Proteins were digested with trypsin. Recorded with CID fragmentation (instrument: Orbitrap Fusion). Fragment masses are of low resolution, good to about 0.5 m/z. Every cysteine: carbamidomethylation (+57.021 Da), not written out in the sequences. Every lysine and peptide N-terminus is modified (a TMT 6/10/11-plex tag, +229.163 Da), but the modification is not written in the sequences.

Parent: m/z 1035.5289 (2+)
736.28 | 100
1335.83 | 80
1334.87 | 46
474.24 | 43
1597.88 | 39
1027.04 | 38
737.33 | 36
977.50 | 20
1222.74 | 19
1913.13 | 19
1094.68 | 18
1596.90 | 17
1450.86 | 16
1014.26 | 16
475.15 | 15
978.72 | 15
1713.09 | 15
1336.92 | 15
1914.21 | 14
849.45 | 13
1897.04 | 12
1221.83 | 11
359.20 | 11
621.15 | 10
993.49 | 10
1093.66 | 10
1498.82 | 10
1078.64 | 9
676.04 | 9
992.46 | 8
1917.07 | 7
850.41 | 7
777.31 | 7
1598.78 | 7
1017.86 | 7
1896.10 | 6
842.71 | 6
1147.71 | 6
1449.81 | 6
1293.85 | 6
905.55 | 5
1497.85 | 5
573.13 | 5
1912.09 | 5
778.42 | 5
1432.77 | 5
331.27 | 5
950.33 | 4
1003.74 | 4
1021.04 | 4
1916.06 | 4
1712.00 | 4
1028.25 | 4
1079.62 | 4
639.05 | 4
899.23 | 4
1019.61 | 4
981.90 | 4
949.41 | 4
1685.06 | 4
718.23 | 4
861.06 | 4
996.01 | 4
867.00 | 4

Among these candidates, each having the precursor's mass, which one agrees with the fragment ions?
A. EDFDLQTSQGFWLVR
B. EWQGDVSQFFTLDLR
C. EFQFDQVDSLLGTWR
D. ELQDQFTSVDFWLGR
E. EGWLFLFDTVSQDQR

Option A, EDFDLQTSQGFWLVR. Matching the b and y ions to the spectrum gives 20 for A, 3 for B, 4 for C, 5 for D and 4 for E.

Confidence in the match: very high, 99%
Annotation: a1 331.27 | b1 359.20 | b2 474.24 | b2 13C 475.15 | y4 573.13 | b3 621.15 | b4-18 718.23 | b4 736.28 | b4 13C 737.33 | y6 777.31 | b5 849.45 | b5 13C 850.41 | y7 905.55 | a6 949.41 | b6 977.50 | y8 992.46 | b7 1078.64 | b7 13C 1079.62 | y9 1093.66 | b8-18 1147.71 | y10 1221.83 | b9 1293.85 | y11 1334.87 | y12-17 1432.77 | y12 1449.81 | b11 1497.85 | y13 1596.90 | y14 1712.00 | b14 1896.10